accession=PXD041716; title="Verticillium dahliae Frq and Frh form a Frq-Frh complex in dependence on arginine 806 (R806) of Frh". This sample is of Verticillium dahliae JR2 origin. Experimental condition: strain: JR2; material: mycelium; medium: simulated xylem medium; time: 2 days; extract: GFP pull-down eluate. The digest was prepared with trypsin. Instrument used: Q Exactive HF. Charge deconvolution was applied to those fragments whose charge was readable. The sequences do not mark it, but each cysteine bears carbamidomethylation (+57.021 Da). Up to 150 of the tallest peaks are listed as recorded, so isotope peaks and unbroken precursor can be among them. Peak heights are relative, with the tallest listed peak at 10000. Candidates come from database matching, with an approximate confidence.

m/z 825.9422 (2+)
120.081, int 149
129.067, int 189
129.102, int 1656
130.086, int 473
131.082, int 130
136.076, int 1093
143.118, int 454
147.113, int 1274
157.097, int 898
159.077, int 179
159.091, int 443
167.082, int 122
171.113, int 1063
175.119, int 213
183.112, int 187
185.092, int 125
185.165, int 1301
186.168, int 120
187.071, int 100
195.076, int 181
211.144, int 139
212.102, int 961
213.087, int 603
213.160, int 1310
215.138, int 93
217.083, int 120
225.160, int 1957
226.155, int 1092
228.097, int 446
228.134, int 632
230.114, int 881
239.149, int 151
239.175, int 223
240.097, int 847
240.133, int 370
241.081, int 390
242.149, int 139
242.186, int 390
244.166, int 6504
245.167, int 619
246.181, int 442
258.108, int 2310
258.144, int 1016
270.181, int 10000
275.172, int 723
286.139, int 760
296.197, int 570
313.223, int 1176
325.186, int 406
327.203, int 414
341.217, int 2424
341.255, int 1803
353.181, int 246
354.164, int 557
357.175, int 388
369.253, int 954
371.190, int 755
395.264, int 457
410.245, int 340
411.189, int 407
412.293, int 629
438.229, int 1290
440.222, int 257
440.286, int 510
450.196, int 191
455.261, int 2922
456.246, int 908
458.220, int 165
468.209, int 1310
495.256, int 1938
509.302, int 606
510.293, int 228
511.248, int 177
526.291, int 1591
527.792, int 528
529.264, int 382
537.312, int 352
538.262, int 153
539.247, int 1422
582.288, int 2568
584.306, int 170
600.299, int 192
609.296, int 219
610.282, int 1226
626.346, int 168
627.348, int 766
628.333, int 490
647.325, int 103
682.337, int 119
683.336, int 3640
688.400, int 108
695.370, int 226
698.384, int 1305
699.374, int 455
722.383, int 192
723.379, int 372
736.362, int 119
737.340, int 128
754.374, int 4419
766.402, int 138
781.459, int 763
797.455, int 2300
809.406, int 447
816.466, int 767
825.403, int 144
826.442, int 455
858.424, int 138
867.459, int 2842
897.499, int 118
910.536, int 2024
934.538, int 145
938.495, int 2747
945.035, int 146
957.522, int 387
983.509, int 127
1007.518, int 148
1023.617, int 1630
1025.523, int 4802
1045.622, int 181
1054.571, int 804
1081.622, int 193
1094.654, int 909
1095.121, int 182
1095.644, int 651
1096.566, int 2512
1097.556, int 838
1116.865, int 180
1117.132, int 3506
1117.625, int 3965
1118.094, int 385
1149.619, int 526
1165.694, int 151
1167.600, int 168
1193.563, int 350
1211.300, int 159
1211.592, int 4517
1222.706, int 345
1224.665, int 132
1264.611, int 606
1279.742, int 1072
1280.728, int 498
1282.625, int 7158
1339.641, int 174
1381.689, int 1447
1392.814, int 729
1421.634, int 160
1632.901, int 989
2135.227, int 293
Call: VGLVADASALATSGYQK
Probability correct: 99%
Modifications: none | Elemental formula: C72H119N19O25 | Monoisotopic mass: 1649.8625 Da | Cleavages seen: 14 of 16 | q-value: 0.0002 | Measured neutral mass: 1649.870 Da
Fragment ions: 129.102 = a2; 130.086 = y1-NH3; 131.082 = internal AS-CO; 136.076 = imm(Y); 143.118 = internal GL-CO; 147.113 = y1; 157.097 = b2; 159.077 = internal AS; 171.113 = internal GL; 185.165 = internal LV-CO; 186.168 = internal LV-CO isotope; 187.071 = internal AD; 212.102 = internal ASA-H2O; 213.160 = internal LV; 230.114 = internal ASA; 242.186 = a3; 258.108 = internal ADA; 258.144 = y2-NH3; 270.181 = b3; 275.172 = y2; 286.139 = internal VAD; 341.217 = internal GLVA; 341.255 = a4; 357.175 = internal VADA; 369.253 = b4; 412.293 = a5; 440.286 = b5; 495.256 = y4; 582.288 = y5; 626.346 = b7; 683.336 = y6; 695.370 = b8-H2O; 736.362 = y7-H2O; 737.340 = y7-NH3; 754.374 = y7; 766.402 = b9-H2O; 867.459 = y8; 897.499 = b10; 938.495 = y9; 1007.518 = y10-H2O; 1025.523 = y10; 1096.566 = y11; 1211.592 = y12; 1264.611 = y13-H2O; 1282.625 = y13; 1381.689 = y14